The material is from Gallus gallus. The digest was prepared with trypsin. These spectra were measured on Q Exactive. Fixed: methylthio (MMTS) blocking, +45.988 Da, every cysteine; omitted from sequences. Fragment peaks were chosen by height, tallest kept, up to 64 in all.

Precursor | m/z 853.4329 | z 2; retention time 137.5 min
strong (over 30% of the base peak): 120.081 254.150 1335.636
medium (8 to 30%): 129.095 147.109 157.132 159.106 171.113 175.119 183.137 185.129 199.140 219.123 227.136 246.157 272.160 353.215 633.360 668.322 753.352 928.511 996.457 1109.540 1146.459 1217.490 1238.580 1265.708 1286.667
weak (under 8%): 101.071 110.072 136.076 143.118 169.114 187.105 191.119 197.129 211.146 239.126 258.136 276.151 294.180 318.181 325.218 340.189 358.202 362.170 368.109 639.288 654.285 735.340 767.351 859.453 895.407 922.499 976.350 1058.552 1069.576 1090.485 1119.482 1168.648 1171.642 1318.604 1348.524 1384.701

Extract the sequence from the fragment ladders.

Given a precursor m/z of 853.4329 and a charge of 2+, the neutral mass equals 1704.851 Da.

y-ion ladder, read starting at the C-terminus, from H2O plus a proton (19.018):
y1 175.119: +156.101 = R
y2 246.157: +71.038 = A
y 639.288: +393.131 = a gap of unknown composition
y 767.351: +128.063 = Q
y 895.407: +128.056 = Q
y 996.457: +101.050 = T
y 1109.540: +113.083 = L/I
y 1238.580: +129.040 = E
y 1335.636: +97.056 = P
Delta (MH+ - last y): 370.22 = a gap of unknown composition

Stepping through the b ions from the N-terminus, beginning from a proton (1.007):
b2 185.129: +184.122 = a gap, perhaps A + L/I
b3 272.160: +87.031 = S

Given the precursor mass, the b ion at 272.160 and the y ion at 1335.636 break bonds that are 99.07 apart: V

The steps fix (184.122 Da)SVPELTQQ(393.131 Da)AR, where a mass stands for residues that they leave open. Leu and Ile weigh the same, so both are written L.

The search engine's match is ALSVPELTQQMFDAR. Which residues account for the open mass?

AL weighs 184.121, for the gap of 184.122.
MFD weighs 393.136, for the gap of 393.131.
Total: 1704.851 Da calculated, 1704.851 Da from the precursor.

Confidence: 0.99
Fragment matches: y1+ at 175.119, y2+ at 246.157, y5+ at 639.288, y6+ at 767.351, y7+ at 895.407, y8+ at 996.457, y9+ at 1109.540, y10+ at 1238.580, y11+ at 1335.636, y11++ at 668.322, b2+ at 185.129, b3+ at 272.160, y11-NH3+ at 1318.604, b3-H2O+ at 254.150, b4-H2O+ at 353.215, a2+ at 157.132, int. VP at 197.129, int. PEL at 340.189, immonium Q at 101.071, immonium F at 120.081